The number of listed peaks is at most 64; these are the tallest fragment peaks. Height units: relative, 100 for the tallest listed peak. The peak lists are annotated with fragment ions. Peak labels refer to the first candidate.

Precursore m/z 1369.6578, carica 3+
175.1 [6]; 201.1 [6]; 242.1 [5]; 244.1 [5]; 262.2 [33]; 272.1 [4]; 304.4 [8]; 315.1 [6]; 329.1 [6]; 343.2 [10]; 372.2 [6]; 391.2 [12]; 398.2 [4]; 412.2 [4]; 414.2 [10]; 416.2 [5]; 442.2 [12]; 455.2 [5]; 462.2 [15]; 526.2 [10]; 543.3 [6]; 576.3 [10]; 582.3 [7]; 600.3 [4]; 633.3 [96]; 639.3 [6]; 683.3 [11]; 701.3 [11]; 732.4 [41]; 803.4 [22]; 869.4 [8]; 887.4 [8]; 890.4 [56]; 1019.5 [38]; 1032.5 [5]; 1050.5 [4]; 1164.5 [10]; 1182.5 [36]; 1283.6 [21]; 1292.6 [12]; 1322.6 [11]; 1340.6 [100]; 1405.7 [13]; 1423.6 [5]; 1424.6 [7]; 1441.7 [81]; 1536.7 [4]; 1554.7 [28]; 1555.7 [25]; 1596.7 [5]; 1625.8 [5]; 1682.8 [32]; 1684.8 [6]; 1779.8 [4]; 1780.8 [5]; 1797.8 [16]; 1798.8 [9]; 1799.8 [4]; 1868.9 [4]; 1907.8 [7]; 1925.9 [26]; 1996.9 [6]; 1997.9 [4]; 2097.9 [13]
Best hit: none found
Measured neutral mass: 4105.952 Da

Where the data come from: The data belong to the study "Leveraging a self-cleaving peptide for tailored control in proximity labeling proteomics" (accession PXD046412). Sample organism: Homo sapiens. Protein digestion was performed with trypsin. Mass spectrometer used: Q Exactive HF. MS2 resolution: low (0.5 m/z tolerance).